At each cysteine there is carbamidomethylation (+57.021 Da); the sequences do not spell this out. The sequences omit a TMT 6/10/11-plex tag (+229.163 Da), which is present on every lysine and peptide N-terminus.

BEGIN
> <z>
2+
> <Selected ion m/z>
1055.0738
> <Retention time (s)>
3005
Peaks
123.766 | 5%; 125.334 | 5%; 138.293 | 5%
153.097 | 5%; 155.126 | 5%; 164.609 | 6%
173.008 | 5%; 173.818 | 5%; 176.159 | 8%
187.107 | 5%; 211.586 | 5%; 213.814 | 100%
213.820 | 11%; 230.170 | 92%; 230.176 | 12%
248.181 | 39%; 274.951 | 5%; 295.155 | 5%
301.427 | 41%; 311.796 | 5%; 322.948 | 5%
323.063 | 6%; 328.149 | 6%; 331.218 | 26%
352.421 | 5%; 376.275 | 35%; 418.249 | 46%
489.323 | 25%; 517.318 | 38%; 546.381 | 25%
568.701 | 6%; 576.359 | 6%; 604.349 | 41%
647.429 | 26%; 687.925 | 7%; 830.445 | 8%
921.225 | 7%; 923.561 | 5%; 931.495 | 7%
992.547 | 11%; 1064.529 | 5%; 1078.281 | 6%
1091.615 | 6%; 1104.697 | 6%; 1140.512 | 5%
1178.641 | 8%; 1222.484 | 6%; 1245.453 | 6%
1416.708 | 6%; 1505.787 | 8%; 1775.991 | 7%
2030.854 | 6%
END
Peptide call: TSVSPETSVSEETGLK
Assignment confidence: firm, 99%
Precursor mass error: +3.6 ppm
Explained intensity: 53%
Stretches of unproven order: P5-E6, S10-E12, G14-L15
What each peak is:
m/z 376.275: y1
m/z 546.381: y3
m/z 647.429: y4
m/z 992.547: y7
m/z 1091.615: y8
m/z 1178.641: y9
m/z 1505.787: y12
m/z 331.218: b1
m/z 418.249: b2
m/z 517.318: b3
m/z 604.349: b4
m/z 830.445: b6
m/z 931.495: b7
m/z 489.323: a3
m/z 576.359: a4
m/z 328.149: PET internal
m/z 230.170: intact tag

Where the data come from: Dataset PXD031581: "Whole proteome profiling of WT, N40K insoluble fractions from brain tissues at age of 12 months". Sample: Mus musculus. Recorded for this sample: run type: fraction series; material: hippocampus; time: 12 months of age; extract: RIPA-insoluble fraction (8 M urea, 2% SDS); tmt mix: wild type and N40K transgenic; fraction: 30. The proteins were cleaved with trypsin. Mass spectrometer: Q Exactive HF. Fragmentation method: HCD.